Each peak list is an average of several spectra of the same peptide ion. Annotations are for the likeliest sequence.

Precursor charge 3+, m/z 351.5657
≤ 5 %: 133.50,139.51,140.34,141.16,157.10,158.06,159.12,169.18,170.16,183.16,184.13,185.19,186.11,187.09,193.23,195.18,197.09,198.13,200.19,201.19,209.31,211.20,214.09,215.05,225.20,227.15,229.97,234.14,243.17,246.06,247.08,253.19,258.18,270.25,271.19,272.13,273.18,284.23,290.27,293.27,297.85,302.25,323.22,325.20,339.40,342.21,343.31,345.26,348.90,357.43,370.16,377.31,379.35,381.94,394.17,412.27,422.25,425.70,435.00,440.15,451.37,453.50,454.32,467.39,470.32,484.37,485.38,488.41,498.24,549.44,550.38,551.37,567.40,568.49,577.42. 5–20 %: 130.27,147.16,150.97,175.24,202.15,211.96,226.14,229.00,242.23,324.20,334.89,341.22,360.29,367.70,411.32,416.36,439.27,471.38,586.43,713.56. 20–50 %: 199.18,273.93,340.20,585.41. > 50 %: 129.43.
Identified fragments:
y1	147.16
y3	360.29
y4	488.41
y5	585.41
y6	713.56
b3	340.20
a2	199.18
y5 M+1	586.43
Top candidate: LLLKPQNVK
Posterior probability: 0.99
Mods: none; Calculated mass: 1051.6754 Da; Bond coverage: 5 of 8; Order taken from the database: N7-V8

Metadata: Biological source: Zea mays. Fragmentation method: HCD. Fragment tolerance: 0.5 m/z.